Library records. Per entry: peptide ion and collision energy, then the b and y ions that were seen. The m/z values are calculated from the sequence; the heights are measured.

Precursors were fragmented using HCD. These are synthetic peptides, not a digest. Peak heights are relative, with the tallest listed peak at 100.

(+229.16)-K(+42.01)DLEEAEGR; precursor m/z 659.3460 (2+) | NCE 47
175.1190: 53 [y1]; 232.1404: 100 [y2]; 361.1830: 13 [y3]; 400.2757: 21 [b1]; 432.2201: 21 [y4]; 515.3027: 57 [b2]; 561.2627: 9 [y5]; 628.3867: 13 [b3]; 690.3053: 2 [y6]; 757.4293: 13 [b4];
803.3893: 9 [y7]; 886.4719: 7 [b5]; 918.4163: 1 [y8]; 957.5090: 1 [b6]

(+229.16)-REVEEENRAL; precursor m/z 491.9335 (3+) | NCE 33
132.1019: 24 [y1]; 193.6393: 16 [b1^2]; 203.1390: 14 [y2]; 258.1606: 34 [b2^2]; 307.6948: 11 [b3^2]; 359.2401: 8 [y3]; 372.2161: 55 [b4^2]; 386.2713: 2 [b1]; 436.7374: 57 [b5^2]; 473.2831: 71 [y4];
480.2433: 4 [y8^2]; 501.2587: 100 [b6^2]; 558.2802: 33 [b7^2]; 602.3256: 43 [y5]; 731.3682: 48 [y6]; 860.4108: 18 [y7]; 959.4792: 12 [y8]; 1088.5219: 2 [y9]

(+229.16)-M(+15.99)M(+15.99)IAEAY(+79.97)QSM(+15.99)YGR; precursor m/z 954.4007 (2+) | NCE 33
175.1190: 77 [y1]; 232.1404: 72 [y2]; 377.2056: 100 [b1]; 395.2037: 84 [y3]; 524.2410: 35 [b2]; 542.2391: 29 [y4]; 629.2712: 24 [y5]; 637.3251: 44 [b3]; 708.3622: 31 [b4]; 837.4048: 90 [b5];
908.4419: 40 [b6]; 1000.3594: 18 [y7]; 1071.3965: 45 [y8]; 1151.4716: 19 [b7]; 1200.4391: 14 [y9]; 1271.4762: 52 [y10]; 1384.5603: 16 [y11]; 1531.5957: 16 [y12]

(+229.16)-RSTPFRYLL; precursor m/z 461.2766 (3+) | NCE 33
132.1019: 65 [y1]; 193.6393: 42 [b1^2]; 237.1553: 37 [b2^2]; 245.1860: 19 [y2]; 287.6791: 37 [b3^2]; 404.7394: 37 [y6^2]; 408.2493: 70 [y3]; 409.7397: 33 [b5^2]; 487.7903: 12 [b6^2]; 569.3220: 7 [b7^2];
625.8640: 7 [b8^2]; 711.4188: 33 [y5]; 808.4716: 100 [y6]; 909.5193: 16 [y7]; 996.5513: 12 [y8]

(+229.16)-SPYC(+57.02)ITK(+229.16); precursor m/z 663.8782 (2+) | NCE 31
317.2022: 82 [b1]; 376.2757: 21 [y1]; 477.3234: 22 [y2]; 505.7808: 19 [y6^2]; 577.3184: 8 [b3]; 590.4075: 14 [y3]; 737.3490: 9 [b4]; 750.4381: 23 [y4]; 850.4330: 9 [b5]; 913.5015: 10 [y5];
951.4807: 7 [b6]; 1010.5542: 100 [y6]

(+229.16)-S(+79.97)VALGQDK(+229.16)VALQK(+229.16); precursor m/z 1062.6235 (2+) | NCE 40
376.2757: 100 [y1]; 397.1686: 25 [b1]; 496.2370: 3 [b2]; 504.3343: 59 [y2]; 567.2741: 15 [b3]; 572.8945: 51 [y6^2]; 617.4184: 42 [y3]; 630.4080: 5 [y7^2]; 680.3582: 5 [b4]; 688.4555: 59 [y4];
722.9481: 10 [y9^2]; 779.4901: 10 [y10^2]; 787.5239: 22 [y5]; 815.0086: 7 [y11^2]; 864.5428: 6 [y12^2]; 1144.7819: 35 [y6]; 1259.8087: 11 [y7]; 1444.8888: 18 [y9]; 1557.9729: 8 [y10]; 1629.0100: 6 [y11]

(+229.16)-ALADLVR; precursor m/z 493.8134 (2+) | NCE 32
175.1190: 53 [y1]; 274.1874: 3 [y2]; 301.2073: 11 [b1]; 387.2714: 75 [y3]; 414.2914: 9 [b2]; 485.3285: 8 [b3]; 502.2984: 2 [y4]; 573.3355: 4 [y5]; 600.3555: 100 [b4]; 686.4196: 9 [y6];
713.4395: 42 [b5]; 812.5079: 17 [b6]

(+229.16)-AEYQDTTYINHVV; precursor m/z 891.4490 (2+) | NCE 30
217.1547: 2 [y2]; 301.2073: 6 [b1]; 354.2136: 25 [y3]; 430.2499: 11 [b2]; 468.2565: 16 [y4]; 581.3406: 4 [y5]; 593.3132: 7 [b3]; 721.3718: 9 [b4]; 744.4039: 2 [y6]; 783.3753: 100 [b11^2];
832.9095: 45 [b12^2]; 836.3987: 30 [b5]; 937.4465: 11 [b6]; 946.4993: 3 [y8]; 1038.4941: 28 [b7]; 1201.5575: 38 [b8]; 1314.6415: 28 [b9]; 1428.6844: 48 [b10]; 1481.6907: 1 [y12]

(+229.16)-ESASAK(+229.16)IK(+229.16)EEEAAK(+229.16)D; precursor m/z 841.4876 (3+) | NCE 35
359.2128: 100 [b1]; 446.2448: 40 [b2]; 491.3027: 50 [y2]; 516.8081: 43 [b6^2]; 562.3398: 38 [y3]; 573.3502: 47 [b7^2]; 604.3140: 33 [b4]; 633.3769: 80 [y4]; 689.3849: 28 [y8^2]; 745.9269: 35 [y9^2];
751.9791: 73 [b8^2]; 762.4195: 60 [y5]; 816.5004: 63 [b9^2]; 881.0217: 60 [b10^2]; 891.4621: 73 [y6]; 945.5430: 95 [b11^2]; 960.0745: 40 [y11^2]; 981.0616: 47 [b12^2]; 1003.5905: 38 [y12^2]; 1016.5801: 40 [b13^2];
1020.5047: 47 [y7]; 1032.6090: 40 [b6]; 1082.6250: 73 [y14^2]; 1377.7626: 28 [y8]

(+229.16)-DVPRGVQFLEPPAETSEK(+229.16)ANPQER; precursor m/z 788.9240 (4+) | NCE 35
175.1190: 33 [y1]; 345.1971: 24 [b1]; 349.2133: 10 [b4^2]; 444.2656: 14 [b2]; 491.2876: 10 [b7^2]; 529.2729: 19 [y4]; 536.3090: 14 [y7^2]; 564.8218: 19 [b8^2]; 594.9777: 24 [y14^3]; 621.3638: 29 [b9^2];
643.3158: 10 [y5]; 644.3464: 10 [y9^2]; 685.8851: 100 [b10^2]; 694.8702: 19 [y10^2]; 714.3529: 10 [y6]; 734.4115: 19 [b11^2]; 759.3915: 5 [y11^2]; 818.4564: 10 [b13^2]; 837.4600: 5 [b19^3]; 843.4365: 29 [y13^2];
875.4743: 19 [b20^3]; 882.9777: 10 [b14^2]; 891.9628: 67 [y14^2]; 936.8329: 10 [y23^3]; 956.4841: 10 [y15^2]; 993.5256: 10 [b23^3]; 1370.7629: 14 [b10]

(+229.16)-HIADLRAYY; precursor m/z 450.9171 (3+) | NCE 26
182.0812: 16 [y1]; 184.1182: 7 [b1^2]; 240.6602: 14 [b2^2]; 276.1788: 9 [b3^2]; 333.6923: 10 [b4^2]; 345.1445: 2 [y2]; 367.2291: 100 [b1]; 468.2849: 9 [b6^2]; 480.3132: 16 [b2]; 503.8034: 15 [b7^2];
551.3503: 1 [b3]; 572.2827: 7 [y4]; 585.3351: 43 [b8^2]; 666.3773: 13 [b4]; 685.3668: 36 [y5]; 800.3937: 69 [y6]; 871.4308: 47 [y7]; 984.5149: 3 [y8]

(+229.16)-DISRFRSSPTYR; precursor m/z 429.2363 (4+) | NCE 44
175.1190: 84 [y1]; 268.6450: 5 [y4^2]; 335.5328: 6 [b6^3]; 338.1823: 20 [y2]; 345.1971: 100 [b1]; 351.2108: 13 [b4^2]; 364.5435: 2 [b7^3]; 393.5542: 2 [b8^3]; 424.7450: 3 [b5^2]; 439.2299: 27 [y3];
457.2494: 4 [y11^3]; 458.2812: 14 [b2]; 502.7956: 3 [b6^2]; 507.2618: 3 [y8^2]; 536.2827: 18 [y4]; 545.3132: 5 [b3]; 546.3116: 3 [b7^2]; 623.3148: 4 [y5]; 710.3468: 5 [y6]; 848.4828: 1 [b5]